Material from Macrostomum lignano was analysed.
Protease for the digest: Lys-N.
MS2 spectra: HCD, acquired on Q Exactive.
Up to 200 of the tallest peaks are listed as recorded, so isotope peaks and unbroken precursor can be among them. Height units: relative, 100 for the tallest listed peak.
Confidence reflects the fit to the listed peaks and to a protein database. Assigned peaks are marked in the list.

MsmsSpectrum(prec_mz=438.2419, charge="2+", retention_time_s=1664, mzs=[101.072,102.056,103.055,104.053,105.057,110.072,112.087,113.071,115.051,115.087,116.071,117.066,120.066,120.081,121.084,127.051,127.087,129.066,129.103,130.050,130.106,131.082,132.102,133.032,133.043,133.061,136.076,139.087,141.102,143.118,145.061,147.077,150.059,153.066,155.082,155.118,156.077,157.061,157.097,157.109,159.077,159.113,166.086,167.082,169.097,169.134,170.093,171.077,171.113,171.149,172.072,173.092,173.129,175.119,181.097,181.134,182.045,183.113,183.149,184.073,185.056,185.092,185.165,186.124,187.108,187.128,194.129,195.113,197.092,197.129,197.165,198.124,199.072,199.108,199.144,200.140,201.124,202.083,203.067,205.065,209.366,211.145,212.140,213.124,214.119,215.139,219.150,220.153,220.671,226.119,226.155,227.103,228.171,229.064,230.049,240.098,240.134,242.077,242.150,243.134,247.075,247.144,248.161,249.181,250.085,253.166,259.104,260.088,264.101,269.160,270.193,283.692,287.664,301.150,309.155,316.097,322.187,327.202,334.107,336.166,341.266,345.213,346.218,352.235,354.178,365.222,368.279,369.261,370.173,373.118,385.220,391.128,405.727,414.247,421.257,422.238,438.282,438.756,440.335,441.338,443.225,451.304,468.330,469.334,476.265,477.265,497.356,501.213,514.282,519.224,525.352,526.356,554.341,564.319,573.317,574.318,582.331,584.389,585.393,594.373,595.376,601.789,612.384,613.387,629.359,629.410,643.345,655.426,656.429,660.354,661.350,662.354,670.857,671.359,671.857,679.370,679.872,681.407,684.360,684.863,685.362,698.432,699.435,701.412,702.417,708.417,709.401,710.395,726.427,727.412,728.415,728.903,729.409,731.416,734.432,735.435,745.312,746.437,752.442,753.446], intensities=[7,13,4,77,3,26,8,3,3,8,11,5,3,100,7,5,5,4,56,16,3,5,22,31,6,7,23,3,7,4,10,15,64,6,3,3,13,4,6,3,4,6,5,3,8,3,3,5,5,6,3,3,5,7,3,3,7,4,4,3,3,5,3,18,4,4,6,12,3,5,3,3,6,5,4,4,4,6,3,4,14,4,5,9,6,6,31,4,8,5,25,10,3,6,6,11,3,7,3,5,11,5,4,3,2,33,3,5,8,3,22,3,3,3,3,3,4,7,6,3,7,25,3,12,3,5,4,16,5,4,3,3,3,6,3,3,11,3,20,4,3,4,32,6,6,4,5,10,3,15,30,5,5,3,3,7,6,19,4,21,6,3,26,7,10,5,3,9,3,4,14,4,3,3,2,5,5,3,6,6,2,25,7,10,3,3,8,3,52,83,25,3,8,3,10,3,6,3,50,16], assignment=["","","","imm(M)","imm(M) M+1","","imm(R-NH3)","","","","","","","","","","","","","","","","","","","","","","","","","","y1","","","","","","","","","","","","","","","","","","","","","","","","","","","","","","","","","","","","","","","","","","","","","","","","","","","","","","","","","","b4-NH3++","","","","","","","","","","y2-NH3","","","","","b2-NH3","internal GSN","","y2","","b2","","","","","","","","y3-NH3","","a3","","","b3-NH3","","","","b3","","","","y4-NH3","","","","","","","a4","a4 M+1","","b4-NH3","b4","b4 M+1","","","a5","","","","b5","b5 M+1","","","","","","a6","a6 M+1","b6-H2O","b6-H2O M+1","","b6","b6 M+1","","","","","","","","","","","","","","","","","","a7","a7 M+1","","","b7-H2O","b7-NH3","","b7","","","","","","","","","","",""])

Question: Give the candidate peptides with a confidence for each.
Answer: {"LRVVGSNM": "99%"}

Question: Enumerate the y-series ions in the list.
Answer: y1 and y2.

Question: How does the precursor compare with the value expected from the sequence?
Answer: theoretical_mz=438.2420; error=-0.3 ppm.